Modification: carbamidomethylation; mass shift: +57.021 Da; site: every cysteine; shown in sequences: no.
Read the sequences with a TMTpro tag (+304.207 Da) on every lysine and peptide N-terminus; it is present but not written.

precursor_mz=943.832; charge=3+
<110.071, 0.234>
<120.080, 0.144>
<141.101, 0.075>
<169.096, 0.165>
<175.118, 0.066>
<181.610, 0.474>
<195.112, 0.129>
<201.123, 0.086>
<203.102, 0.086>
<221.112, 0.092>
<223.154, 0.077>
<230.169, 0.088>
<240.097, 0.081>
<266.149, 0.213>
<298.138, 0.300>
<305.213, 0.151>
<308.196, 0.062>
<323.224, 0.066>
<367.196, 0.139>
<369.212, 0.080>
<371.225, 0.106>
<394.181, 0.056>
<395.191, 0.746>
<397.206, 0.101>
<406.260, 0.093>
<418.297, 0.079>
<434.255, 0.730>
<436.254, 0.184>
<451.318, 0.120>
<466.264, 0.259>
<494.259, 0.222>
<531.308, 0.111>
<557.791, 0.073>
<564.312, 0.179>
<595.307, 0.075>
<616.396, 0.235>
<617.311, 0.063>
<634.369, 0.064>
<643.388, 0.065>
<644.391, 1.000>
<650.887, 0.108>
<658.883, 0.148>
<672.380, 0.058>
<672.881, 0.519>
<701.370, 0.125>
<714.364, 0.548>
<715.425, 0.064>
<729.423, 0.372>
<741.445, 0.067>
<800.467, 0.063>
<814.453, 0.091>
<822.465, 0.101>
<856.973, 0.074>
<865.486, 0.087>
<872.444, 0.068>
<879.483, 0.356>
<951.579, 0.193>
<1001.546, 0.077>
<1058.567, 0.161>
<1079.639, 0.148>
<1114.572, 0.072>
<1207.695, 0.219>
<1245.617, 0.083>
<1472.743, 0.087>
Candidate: EPLPPIQQHIWNMLNPPAEVTT
ID confidence: 0.99
Chemical formula: C123[13C]7H202N30[15N]2O36S; Calculated mass: 2828.4856 Da; Explained intensity: 73%; Bond coverage: 15 of 21; Protein: X-ray repair cross-complementing protein 5 (XRCC5, P13010); Species: Homo sapiens; Residues whose order the peaks leave open: P5-I6, M13-L14, P17-V20
What each peak is: [(644.39, "b3"), (395.19, "int(PPAE)"), (434.26, "b1"), (714.36, "y7"), (672.88, "b9++"), (729.42, "b10++"), (879.48, "b12++"), (298.14, "int(PAE)"), (616.40, "a3"), (110.07, "Imm-H"), (494.26, "int(PPAEV)"), (1207.70, "b8"), (266.15, "int(PPA)"), (951.58, "b6"), (436.25, "int(PPIQ)"), (564.31, "int(PPIQQ)"), (169.10, "int(PA)"), (1058.57, "b15++"), (305.21, "intact tag"), (1079.64, "b7"), (195.11, "int(PP)"), (701.37, "int(PPIQQH)"), (531.31, "b2"), (397.21, "int(PAEV)"), (822.47, "b11++"), (406.26, "a1"), (221.11, "y2"), (203.10, "y2-H2O"), (201.12, "int(VT)"), (1001.55, "b14++"), (141.10, "int(PA-CO)"), (595.31, "int(PPAEVT)"), (741.45, "b4"), (617.31, "y6"), (308.20, "int(PLP)"), (394.18, "int(QQH)")]

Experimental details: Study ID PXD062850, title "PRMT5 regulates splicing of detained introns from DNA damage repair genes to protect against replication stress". The material is from Homo sapiens. Urea lysis, reduction and alkylation, chloroform-methanol precipitation, LysC/trypsin digestion, TMT labelling, basic pH reversed-phase fractionation (96 concatenated to 24, 12 analysed), LC-MS/MS on Orbitrap Eclipse. Conditions of this sample: material: Merkel cell carcinoma cells. Digestion of the proteins employed trypsin. Mass spectrometer Orbitrap Eclipse, fragmentation HCD.